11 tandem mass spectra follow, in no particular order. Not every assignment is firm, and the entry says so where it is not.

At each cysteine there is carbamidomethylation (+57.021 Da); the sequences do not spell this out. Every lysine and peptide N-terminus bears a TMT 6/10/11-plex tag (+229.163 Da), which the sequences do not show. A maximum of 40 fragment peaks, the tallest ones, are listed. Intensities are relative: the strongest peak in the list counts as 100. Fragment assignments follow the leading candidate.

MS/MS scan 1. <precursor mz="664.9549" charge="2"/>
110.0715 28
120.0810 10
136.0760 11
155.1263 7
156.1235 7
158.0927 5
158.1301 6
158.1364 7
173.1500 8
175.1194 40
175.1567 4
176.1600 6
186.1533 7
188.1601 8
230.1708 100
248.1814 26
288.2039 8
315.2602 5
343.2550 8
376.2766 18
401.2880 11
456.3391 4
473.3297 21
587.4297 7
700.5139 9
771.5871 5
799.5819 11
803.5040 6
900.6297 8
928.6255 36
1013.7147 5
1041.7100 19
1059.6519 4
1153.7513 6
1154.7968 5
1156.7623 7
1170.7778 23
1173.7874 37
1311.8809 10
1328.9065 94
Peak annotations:
* 158.09 = y1-NH3
* 175.12 = y1
* 230.17 = intact tag
* 288.20 = y2
* 401.29 = y3
* 587.43 = b1
* 700.51 = b2
* 771.59 = a3
* 799.58 = b3
* 900.63 = a4
* 928.63 = b4
* 1013.71 = a5
* 1041.71 = b5
* 1154.80 = b6
* 1328.91 = p
ID: KLVELLR - good; or KLVEILR - speculative
The I/L forms fit the peaks equally well.

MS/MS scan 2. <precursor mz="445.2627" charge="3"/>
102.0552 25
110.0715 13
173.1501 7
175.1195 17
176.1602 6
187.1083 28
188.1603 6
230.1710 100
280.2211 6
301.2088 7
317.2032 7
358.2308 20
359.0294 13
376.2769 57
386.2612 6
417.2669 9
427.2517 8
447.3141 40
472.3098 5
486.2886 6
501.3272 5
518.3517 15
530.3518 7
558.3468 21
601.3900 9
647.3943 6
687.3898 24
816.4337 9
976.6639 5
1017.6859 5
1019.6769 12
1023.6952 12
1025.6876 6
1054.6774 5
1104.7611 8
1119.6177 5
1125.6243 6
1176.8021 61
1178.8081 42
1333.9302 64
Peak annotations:
* 102.06 = immonium E
* 230.17 = intact tag
* 358.23 = b1
* 376.28 = y1
* 417.27 = a2
* 427.25 = b2-H2O
* 447.31 = y2
* 501.33 = y3-NH3
* 518.35 = y3
* 530.35 = a3
* 558.35 = b3
* 647.39 = y4
* 687.39 = b4
* 816.43 = b5
ID: QSLEEAAK - firm

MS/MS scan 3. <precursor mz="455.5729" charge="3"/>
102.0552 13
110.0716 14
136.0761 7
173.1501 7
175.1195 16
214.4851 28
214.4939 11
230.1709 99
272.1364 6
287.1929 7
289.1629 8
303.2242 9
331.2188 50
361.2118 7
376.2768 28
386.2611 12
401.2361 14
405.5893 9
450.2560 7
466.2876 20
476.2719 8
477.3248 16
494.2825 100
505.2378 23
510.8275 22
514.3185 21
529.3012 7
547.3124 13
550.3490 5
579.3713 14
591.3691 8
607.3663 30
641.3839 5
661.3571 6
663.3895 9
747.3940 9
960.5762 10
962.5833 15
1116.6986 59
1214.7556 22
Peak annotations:
* 102.06 = immonium E
* 175.12 = y1
* 230.17 = intact tag
* 272.14 = y2-NH3
* 289.16 = y2
* 361.21 = b1
* 505.24 = y4
* 529.30 = b3-H2O
* 547.31 = b3
* 747.39 = b5
ID: MVSAEISENR - good

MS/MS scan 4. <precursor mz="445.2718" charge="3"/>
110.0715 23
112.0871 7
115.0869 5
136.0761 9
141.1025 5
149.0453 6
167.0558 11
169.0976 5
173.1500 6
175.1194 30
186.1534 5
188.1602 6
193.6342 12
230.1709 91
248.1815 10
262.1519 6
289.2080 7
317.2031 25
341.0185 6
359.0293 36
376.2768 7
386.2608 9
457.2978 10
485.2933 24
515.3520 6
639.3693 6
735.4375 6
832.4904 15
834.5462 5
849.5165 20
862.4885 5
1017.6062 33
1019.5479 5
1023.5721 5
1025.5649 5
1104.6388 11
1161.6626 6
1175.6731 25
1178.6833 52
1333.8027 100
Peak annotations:
* 112.09 = immonium R-NH3
* 136.08 = immonium Y
* 175.12 = y1
* 230.17 = intact tag
* 289.21 = a1
* 317.20 = b1
* 386.26 = a2
* 457.30 = a3
* 485.29 = b3
* 515.35 = y2-NH3
* 639.37 = b5
* 735.44 = y4-NH3
* 832.49 = y5-NH3
* 849.52 = y5
* 1017.61 = y7
* 1333.80 = p
ID: SPAPGYKR - firm

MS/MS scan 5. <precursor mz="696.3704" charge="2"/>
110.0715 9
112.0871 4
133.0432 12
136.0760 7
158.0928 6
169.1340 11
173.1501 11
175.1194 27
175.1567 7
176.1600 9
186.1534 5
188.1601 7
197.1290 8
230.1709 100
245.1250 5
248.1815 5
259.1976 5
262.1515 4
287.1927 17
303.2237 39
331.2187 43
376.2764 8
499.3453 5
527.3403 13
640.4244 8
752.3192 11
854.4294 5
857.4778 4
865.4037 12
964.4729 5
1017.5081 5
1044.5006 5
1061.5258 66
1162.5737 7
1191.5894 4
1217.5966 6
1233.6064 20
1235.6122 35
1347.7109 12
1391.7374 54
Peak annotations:
* 112.09 = immonium R-NH3
* 133.04 = immonium C(cam)
* 158.09 = y1-NH3
* 169.13 = int. PV-CO
* 175.12 = y1
* 197.13 = int. PV
* 230.17 = intact tag
* 245.13 = y2-NH3
* 262.15 = y2
* 303.22 = a1
* 331.22 = b1
* 499.35 = a3
* 527.34 = b3
* 640.42 = b4
* 752.32 = y6
* 857.48 = b6
* 865.40 = y7
* 964.47 = y8
* 1017.51 = b7
* 1044.50 = y9-NH3
* 1061.53 = y9
* 1391.74 = p
ID: TPVLGCCISR - firm

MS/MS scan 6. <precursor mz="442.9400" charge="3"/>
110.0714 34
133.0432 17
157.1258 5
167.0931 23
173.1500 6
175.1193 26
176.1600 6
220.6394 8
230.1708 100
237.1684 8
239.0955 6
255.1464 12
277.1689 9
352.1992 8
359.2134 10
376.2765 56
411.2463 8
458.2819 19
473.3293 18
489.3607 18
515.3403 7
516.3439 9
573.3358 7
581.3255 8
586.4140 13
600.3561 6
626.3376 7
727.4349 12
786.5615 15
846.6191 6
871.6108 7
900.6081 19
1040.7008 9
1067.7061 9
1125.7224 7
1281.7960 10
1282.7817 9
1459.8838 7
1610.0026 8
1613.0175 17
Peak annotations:
* 175.12 = y1
* 230.17 = intact tag
* 255.15 = y2-NH3
* 573.34 = y5
ID: ARPSLTVTPR - tentative

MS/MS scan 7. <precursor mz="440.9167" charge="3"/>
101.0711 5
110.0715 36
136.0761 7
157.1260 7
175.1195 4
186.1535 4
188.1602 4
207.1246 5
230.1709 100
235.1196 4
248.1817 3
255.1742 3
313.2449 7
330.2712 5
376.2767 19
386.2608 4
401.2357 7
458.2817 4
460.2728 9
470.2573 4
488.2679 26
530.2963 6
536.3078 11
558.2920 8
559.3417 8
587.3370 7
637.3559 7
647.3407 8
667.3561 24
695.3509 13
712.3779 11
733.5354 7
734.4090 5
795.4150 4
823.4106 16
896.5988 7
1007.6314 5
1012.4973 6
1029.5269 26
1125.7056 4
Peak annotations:
* 230.17 = intact tag
* 376.28 = y1
* 401.24 = b2
* 460.27 = a3
* 470.26 = b3-H2O
* 488.27 = b3
* 536.31 = y2
* 559.34 = a4
* 587.34 = b4
* 637.36 = y3
* 734.41 = y4
ID: NGSVPTCK - firm

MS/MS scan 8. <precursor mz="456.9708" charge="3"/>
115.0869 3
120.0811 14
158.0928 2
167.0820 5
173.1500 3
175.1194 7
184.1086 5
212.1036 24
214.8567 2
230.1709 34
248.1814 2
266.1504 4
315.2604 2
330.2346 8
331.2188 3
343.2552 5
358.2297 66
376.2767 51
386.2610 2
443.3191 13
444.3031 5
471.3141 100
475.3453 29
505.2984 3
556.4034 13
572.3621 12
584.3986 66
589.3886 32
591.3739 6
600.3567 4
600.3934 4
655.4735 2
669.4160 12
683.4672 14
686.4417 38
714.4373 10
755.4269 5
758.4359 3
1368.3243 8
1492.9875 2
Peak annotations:
* 184.11 = int. PN-CO
* 212.10 = int. PN
* 230.17 = intact tag
* 330.23 = a1
* 358.23 = b1
* 376.28 = y1
* 443.32 = a2
* 471.31 = b2
* 475.35 = y2
* 556.40 = a3
* 572.36 = y3-NH3
* 584.40 = b3
* 589.39 = y3
* 655.47 = a4
* 669.42 = y4-NH3
* 683.47 = b4
* 686.44 = y4
ID: QLIVPNVK - firm

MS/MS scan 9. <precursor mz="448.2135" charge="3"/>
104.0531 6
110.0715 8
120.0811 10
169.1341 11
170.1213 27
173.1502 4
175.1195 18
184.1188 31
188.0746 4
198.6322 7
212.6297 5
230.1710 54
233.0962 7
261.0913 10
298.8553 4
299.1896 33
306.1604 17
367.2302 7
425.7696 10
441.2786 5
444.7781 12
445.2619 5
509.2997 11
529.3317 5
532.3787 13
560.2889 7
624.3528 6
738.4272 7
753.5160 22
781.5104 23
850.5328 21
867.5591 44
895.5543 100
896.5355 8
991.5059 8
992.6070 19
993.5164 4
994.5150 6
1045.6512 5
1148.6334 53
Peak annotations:
* 104.05 = immonium M
* 120.08 = immonium F
* 175.12 = y1
* 230.17 = intact tag
* 306.16 = y2
* 445.26 = b2
* 560.29 = b3
ID: SQDQFSDMR - good

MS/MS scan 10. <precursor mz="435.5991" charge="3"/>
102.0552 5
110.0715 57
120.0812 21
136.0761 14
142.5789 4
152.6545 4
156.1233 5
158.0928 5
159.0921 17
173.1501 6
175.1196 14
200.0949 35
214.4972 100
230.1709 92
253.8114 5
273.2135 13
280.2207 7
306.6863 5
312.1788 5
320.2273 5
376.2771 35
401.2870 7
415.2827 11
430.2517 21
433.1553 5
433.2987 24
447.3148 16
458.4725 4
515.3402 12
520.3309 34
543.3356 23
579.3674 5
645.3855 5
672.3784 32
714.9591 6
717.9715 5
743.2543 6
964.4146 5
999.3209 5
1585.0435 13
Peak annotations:
* 102.06 = immonium E
* 230.17 = intact tag
* 273.21 = a1
* 376.28 = y1
* 430.25 = b2
* 433.30 = y2
* 515.34 = a3
* 520.33 = y3
* 543.34 = b3
* 672.38 = b4
ID: AELEISGK - firm

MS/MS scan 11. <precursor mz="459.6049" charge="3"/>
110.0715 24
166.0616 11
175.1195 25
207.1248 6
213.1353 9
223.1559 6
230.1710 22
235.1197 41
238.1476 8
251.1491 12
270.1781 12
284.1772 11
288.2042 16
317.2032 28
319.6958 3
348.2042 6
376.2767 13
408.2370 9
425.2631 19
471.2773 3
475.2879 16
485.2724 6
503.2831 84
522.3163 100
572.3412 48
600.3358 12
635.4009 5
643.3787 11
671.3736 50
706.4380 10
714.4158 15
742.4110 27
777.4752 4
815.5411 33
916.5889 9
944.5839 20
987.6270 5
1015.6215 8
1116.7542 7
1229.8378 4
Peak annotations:
* 110.07 = immonium H
* 175.12 = y1
* 207.12 = int. PH-CO
* 213.14 = y3²⁺
* 223.16 = int. HL-CO
* 230.17 = intact tag
* 235.12 = int. PH
* 251.15 = int. HL
* 288.20 = y2
* 317.20 = b1
* 348.20 = int. IPH
* 408.24 = y3-NH3
* 425.26 = y3
* 475.29 = a2
* 485.27 = b2-H2O
* 503.28 = b2
* 522.32 = y4
* 572.34 = a3
* 600.34 = b3
* 635.40 = y5
* 643.38 = a4
* 671.37 = b4
* 706.44 = y6
* 714.42 = a5
* 742.41 = b5
* 777.48 = y7
ID: SWPAAIPHLR - firm

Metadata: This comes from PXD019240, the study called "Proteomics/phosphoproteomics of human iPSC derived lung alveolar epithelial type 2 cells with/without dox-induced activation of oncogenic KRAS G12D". The biological source of the sample is Homo sapiens. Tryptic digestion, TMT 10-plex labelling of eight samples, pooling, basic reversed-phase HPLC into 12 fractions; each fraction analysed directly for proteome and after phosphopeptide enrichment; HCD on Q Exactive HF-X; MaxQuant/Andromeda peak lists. Proteins were subjected to digestion with trypsin. Analysis was carried out on Q Exactive HF-X. Peaks come from MaxQuant's processed lists, in which most multiply charged fragments are given as 1+.